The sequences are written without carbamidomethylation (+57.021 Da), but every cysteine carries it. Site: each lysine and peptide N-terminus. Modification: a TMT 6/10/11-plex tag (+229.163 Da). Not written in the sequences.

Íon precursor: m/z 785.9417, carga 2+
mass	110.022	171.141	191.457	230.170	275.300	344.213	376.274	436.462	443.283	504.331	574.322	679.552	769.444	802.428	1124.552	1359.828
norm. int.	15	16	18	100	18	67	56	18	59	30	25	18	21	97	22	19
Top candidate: NVMIDHQQK 0.99
Monoisotopic mass: 1569.8703 Da
Mass error: -0.9 ppm
Intensity explained: 76%
Bond coverage: 6 of 8
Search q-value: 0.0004
Organism: Homo sapiens
Observed mass: 1569.869 Da
Specificity: one end was not made by the enzyme
Matched peaks: intact tag at 230.170, b1 at 344.213, y1 at 376.274, b2 at 443.283, y2 at 504.331, b3 at 574.322, y4 at 769.444, b5 at 802.428

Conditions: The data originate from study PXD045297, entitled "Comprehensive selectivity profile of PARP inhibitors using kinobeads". Species of origin: Homo sapiens. The sample: material: lysate mix of HEK293, K-562, HepG2 cells and placenta; method: kinobeads pull-down, TMT labelled. The digest was prepared with trypsin.